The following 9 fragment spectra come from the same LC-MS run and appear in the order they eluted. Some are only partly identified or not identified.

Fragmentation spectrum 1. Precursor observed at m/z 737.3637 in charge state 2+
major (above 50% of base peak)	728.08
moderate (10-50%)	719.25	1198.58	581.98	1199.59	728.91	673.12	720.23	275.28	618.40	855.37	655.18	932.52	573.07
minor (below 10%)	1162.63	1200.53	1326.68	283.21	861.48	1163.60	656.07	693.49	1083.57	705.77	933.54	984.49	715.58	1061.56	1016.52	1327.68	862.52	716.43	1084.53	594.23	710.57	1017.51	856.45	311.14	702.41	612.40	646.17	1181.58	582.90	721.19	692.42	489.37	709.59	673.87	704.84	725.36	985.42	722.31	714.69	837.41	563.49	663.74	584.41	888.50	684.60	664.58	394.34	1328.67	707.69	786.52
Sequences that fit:
1) YFTEAKDEVDKK as its M+1 isotope, probability 90%
Calculated mass: 1471.7195 Da | Measured neutral mass: 1472.713 Da (M+1 peak)
What each peak is:
ion	m/z
y2	275.28
a2	283.21
b2	311.14
b3-H2O	394.34
y4	489.37
y10-H2O++	573.07
y10++	581.98
a5	584.41
b5-H2O	594.23
b5	612.40
y5	618.40
parent-H2O++	728.08
b7-H2O	837.41
b7	855.37
b7 13C	856.45
y7	861.48
y7 13C	862.52
y8	932.52
y8 13C	933.54
b8	984.49
b8 13C	985.42
y9	1061.56
b9	1083.57
b9 13C	1084.53
y10	1162.63
y10 13C	1163.60
b10-NH3	1181.58
b10	1198.58
b10 13C	1199.59
b11	1326.68
b11 13C	1327.68

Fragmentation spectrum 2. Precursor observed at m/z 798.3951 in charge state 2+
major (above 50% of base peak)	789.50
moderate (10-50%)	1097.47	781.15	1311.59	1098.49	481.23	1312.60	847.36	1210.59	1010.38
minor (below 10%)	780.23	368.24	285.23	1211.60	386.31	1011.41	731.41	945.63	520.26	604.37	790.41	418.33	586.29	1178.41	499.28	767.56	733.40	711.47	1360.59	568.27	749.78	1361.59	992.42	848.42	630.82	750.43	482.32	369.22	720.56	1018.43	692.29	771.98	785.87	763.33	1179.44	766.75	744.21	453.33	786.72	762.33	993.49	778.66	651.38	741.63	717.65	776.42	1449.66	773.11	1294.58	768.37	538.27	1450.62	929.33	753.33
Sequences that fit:
1) [+57.0215]-VQTISYNEGETVAK, probability 70%
Measured neutral mass: 1594.776 Da
What each peak is:
ion	m/z
b2	285.23
b3-H2O	368.24
b3	386.31
y4	418.33
b4-H2O	481.23
b4	499.28
b5-H2O	568.27
y6	604.37
y13++	720.56
b6-H2O	731.41
y7	733.40
parent-H2O++	789.50
y8	847.36
y8 13C	848.42
y9	1010.38
y9 13C	1011.41
y10	1097.47
y10 13C	1098.49
b10	1178.41
b10 13C	1179.44
y11	1210.59
y11 13C	1211.60
y12	1311.59
y12 13C	1312.60
b12-H2O	1360.59
b13	1449.66
b13 13C	1450.62

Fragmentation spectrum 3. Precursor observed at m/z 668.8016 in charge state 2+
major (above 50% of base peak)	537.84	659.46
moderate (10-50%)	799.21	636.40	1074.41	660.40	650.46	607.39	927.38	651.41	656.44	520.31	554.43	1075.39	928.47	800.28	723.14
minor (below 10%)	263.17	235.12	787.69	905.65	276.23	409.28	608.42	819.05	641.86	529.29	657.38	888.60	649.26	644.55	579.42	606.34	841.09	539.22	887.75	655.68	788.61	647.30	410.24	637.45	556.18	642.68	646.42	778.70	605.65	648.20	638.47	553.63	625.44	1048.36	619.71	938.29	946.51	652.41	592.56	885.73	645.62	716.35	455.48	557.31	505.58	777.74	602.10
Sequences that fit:
1) YVFQQN[+0.9840]M[+15.9949]YAR, probability 45%
2) YVFQQ[+0.9840]NM[+15.9949]YAR, probability 40%
3) YVFQ[+0.9840]QNM[+15.9949]YAR, probability 15%
The site of the modification is ambiguous.
Measured neutral mass: 1335.589 Da
What each peak is, taking the likeliest candidate:
ion	m/z
a2	235.12
b2	263.17
y3	409.28
b4-H2O	520.31
y8++	537.84
y4-NH3	539.22
y4	556.18
b5-NH3	649.26
parent-H2O++	659.46
y6	799.21
y6 13C	800.28
y7	927.38
y8	1074.41
y8 13C	1075.39

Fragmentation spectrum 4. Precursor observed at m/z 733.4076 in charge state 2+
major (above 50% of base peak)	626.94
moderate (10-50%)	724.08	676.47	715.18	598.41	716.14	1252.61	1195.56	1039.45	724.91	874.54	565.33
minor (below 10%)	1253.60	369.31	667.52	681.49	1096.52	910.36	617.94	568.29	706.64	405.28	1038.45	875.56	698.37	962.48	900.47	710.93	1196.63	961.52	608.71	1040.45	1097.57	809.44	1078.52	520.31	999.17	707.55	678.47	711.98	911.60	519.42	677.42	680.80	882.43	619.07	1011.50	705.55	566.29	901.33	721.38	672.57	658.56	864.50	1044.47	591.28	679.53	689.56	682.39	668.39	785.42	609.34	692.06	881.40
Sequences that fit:
1) VDTSTSPVLPVPPR as its M+1 isotope, probability 60%
Measured neutral mass: 1464.801 Da (M+1 peak)
What each peak is:
ion	m/z
y3	369.31
y5	565.33
y5 13C	566.29
b6	591.28
y6	678.47
parent-H2O++	724.08
y8	874.54
y8 13C	875.56
b9-H2O	882.43
b9	900.47
b9 13C	901.33
y9	961.52
b11-H2O	1078.52
b11	1096.52
b11 13C	1097.57

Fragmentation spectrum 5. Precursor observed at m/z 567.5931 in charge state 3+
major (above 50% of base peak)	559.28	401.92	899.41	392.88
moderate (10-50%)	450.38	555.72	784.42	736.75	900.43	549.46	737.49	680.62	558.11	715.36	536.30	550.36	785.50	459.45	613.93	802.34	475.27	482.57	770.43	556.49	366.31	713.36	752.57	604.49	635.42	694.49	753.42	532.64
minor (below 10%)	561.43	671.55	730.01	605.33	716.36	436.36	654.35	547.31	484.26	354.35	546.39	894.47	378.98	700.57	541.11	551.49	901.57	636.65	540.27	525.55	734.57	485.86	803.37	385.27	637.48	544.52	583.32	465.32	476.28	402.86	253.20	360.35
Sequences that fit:
1) FRDFFADPTEN[+0.9840]ANR, probability 70%
2) FRDFFADPTENAN[+0.9840]R, probability 10%
The site of the modification is ambiguous.
Measured neutral mass: 1699.757 Da
What each peak is, taking the likeliest candidate:
ion	m/z
y3	360.35
b6++	392.88
y7++	401.92
b7++	450.38
y8++	459.45
y4	475.27
y4 13C	476.28
b9++	549.46
y10-H2O++	559.28
b10++	613.93
b11++	671.55
b5	713.36
b6	784.42
b6 13C	785.50
y7	802.34
y7 13C	803.37
b7	899.41
b7 13C	900.43

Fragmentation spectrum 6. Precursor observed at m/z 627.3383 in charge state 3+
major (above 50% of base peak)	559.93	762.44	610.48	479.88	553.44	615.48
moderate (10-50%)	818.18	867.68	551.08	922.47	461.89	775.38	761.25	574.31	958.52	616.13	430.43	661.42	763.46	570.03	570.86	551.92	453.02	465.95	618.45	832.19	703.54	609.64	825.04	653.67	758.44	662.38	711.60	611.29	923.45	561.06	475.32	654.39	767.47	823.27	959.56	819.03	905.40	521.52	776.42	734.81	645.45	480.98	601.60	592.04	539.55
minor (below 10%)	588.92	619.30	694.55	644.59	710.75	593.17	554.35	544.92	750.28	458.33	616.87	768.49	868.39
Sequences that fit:
1) EDKIFQ[+0.9840]IESKSVNLTK, probability 45%
Measured neutral mass: 1878.993 Da
What each peak is:
ion	m/z
y4	475.32
y10++	559.93
y5	574.31
b10++	610.48
y6	661.42
b12++	703.54
b6	762.44
b6 13C	763.46
b15++	867.68

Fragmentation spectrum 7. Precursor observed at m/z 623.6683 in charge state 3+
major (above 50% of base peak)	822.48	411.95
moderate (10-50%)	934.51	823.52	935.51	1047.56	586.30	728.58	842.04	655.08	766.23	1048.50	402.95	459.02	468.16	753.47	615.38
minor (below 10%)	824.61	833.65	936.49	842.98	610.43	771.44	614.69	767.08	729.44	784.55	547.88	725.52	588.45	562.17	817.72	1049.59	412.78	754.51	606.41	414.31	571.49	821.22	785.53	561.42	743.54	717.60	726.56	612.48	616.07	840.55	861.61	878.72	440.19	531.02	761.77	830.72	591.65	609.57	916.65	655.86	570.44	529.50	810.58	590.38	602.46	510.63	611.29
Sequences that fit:
1) IPQPFTSYIPN[+0.9840]GLHVGK, probability 90%
Calculated mass: 1867.9832 Da | Measured neutral mass: 1867.983 Da
What each peak is:
ion	m/z
y8++	411.95
y9++ or b8++	468.16
y16+++	586.30
y6	610.43
y6 13C	611.29
y13++	717.60
y7	725.52
b7-H2O	753.47
b7-H2O 13C	754.51
y14++	766.23
b7	771.44
y8	822.48
y8 13C	823.52
b15++	833.65
b8	934.51
b9	1047.56
b9 13C	1048.50

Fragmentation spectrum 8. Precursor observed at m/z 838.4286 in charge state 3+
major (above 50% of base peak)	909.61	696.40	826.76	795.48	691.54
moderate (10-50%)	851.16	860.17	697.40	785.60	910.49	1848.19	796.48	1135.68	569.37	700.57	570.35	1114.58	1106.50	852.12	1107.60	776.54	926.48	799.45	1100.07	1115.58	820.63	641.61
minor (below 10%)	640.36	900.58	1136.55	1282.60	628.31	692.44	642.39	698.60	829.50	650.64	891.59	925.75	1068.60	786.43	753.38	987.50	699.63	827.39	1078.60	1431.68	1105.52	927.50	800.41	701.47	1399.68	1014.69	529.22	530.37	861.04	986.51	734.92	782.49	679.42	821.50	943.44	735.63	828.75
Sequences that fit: not identified
Measured neutral mass: 2512.264 Da

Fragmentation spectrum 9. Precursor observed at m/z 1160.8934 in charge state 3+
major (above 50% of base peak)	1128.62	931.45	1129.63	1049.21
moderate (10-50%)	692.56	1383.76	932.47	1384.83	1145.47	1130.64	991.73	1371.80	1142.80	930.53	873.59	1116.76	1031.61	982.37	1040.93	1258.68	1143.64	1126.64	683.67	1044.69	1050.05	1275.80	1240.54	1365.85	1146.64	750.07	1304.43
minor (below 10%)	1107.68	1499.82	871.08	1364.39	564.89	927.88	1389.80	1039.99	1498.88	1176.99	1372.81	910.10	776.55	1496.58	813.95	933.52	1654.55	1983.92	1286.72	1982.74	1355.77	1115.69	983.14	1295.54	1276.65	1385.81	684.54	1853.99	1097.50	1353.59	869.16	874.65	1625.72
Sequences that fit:
1) LATEQSEEQVLHMEDLQDPGTPTGPPLEYVR as its M+1 isotope, probability 90%
Calculated mass: 3478.6562 Da | Measured neutral mass: 3479.658 Da (M+1 peak)
What each peak is:
ion	m/z
y10++	564.89
y13++	692.56
y14++	750.07
y6	776.55
b15++	871.08
y7	873.59
y7 13C	874.65
y17++ or b16++	927.88
y8	930.53
b17++	991.73
y9	1031.61
b18-H2O++	1039.99
b18++	1049.21
b10	1115.69
y10	1128.62
y10 13C	1129.63
b21++	1176.99
b23++	1275.80
y12	1286.72
b24++	1304.43
y13	1383.76
y13 13C	1384.83
y14	1498.88
y14 13C	1499.82
b14	1625.72
b16	1853.99

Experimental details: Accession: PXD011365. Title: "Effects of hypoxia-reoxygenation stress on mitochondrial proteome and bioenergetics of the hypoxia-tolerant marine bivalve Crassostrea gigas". Sample organism: Magallana gigas. Experimental condition: material: gill mitochondria; extract: phosphoprotein-enriched mitochondrial proteins. Proteolysis: trypsin. The spectra were recorded with CID fragmentation. Fragments were measured at unit resolution, so match them within 0.5 m/z.